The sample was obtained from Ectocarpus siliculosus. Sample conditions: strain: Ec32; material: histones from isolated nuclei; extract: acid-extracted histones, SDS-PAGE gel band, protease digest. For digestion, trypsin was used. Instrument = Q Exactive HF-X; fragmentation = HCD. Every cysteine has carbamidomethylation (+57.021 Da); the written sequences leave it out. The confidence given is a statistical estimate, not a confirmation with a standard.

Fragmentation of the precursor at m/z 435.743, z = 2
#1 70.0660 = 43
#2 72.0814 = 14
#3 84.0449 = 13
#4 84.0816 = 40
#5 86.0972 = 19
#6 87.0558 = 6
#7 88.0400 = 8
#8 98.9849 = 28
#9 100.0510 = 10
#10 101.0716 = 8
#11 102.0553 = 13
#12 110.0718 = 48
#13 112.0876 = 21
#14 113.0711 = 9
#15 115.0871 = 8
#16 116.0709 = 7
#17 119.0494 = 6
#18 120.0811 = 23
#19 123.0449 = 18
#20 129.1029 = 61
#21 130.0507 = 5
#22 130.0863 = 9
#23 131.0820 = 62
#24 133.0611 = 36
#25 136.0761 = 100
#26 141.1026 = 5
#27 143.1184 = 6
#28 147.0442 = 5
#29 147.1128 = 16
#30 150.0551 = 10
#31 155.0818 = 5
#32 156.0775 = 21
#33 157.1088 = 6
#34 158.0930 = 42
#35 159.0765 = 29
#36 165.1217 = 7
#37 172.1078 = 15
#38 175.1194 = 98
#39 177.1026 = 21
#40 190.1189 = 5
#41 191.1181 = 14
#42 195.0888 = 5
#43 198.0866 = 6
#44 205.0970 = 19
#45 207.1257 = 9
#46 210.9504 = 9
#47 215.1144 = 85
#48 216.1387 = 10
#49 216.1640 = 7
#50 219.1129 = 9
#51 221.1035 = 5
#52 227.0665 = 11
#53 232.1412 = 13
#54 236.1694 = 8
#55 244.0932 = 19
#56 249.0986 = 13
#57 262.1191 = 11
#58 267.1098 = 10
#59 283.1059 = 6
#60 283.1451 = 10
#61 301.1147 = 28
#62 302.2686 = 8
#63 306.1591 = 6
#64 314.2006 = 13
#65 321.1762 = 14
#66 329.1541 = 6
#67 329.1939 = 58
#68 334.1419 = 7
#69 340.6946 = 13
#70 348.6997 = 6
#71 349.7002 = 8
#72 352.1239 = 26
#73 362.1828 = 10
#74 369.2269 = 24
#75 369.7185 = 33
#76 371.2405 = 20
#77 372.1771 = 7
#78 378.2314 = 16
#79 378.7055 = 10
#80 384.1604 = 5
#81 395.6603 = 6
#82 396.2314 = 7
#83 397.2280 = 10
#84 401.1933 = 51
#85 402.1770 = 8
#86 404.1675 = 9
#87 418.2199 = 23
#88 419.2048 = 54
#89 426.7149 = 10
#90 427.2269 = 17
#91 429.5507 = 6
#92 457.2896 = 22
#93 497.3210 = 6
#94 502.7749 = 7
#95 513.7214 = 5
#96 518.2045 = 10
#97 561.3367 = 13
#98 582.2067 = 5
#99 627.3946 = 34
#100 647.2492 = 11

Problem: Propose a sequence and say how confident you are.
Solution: DQGLKPGR [confident]

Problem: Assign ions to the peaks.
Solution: 70.0660 -> Imm-P, 84.0449 -> Imm-Q-NH3, 84.0816 -> Imm-K-NH3, 86.0972 -> Imm-L/I, 88.0400 -> a(1), 101.0716 -> Imm-Q, 112.0876 -> Imm-R-NH3, 157.1088 -> y(1)-H2O, 158.0930 -> y(1)-NH3, 175.1194 -> y(1), 215.1144 -> y(2)-NH3, 227.0665 -> b(2)-NH3, 232.1412 -> y(2), 244.0932 -> b(2), 283.1059 -> b(3)-H2O, 301.1147 -> b(3), 314.2006 -> y(6)^2, 329.1939 -> y(3), 369.7185 -> y(7)-NH3^2, 378.2314 -> y(7)^2, 427.2269 -> precursor-NH3^2, 457.2896 -> y(4), 627.3946 -> y(6)

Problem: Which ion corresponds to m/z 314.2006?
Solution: The ion y(6)^2 gives the peak at m/z 314.2006; it corresponds to the last 6 residues (GLKPGR), charge 2+.

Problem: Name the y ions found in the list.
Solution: y1, y2, y3, y4, y6 and y7.

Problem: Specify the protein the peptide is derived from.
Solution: Novel Sm-like protein with long N-and C-terminal domains (LSm14-2, D7FK17), residues 143 to 150.

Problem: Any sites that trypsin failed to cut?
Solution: Zero.